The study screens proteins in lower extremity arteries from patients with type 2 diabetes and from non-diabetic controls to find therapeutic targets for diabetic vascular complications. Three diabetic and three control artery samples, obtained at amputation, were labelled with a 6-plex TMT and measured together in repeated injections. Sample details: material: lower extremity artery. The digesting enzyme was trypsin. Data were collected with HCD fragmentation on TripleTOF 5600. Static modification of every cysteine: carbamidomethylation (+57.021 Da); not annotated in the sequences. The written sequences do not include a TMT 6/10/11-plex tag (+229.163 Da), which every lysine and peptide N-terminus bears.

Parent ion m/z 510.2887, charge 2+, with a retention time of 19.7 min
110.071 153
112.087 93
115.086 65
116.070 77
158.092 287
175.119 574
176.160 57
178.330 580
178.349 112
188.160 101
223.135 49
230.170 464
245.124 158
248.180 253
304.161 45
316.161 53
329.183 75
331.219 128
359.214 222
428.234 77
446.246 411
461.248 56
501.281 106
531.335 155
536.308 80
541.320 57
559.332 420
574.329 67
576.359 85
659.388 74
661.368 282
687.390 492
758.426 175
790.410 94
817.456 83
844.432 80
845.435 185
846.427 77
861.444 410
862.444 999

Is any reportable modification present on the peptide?
No, none.

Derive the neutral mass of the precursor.
Applying (m/z − 1.00728) × 2 yields 1018.563 Da.

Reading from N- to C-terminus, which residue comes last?
The residue is arginine (R).

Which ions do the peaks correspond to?
175.119 = y1, 461.248 = y4, 574.329 = y5, 661.368 = y6, 359.214 = b1, 446.246 = b2, 559.332 = b3, 687.390 = b4, 758.426 = b5, 158.092 = y1-NH3, 245.124 = y2-NH3, 316.161 = y3-NH3, 428.234 = b2-H2O, 541.320 = b3-H2O, 331.219 = a1, 531.335 = a3, 501.281 = p-H2O++, 329.183 = int SIQ, 112.087 = imm. R-NH3, 230.170 = tag ion

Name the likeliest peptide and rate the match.
ESIQASR, high, 99%

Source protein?
Basement membrane-specific heparan sulfate proteoglycan core protein (HSPG2, P98160), residues 414 to 420; it is shared, with other genes numbering 1.

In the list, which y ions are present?
y1, y4, y5 and y6.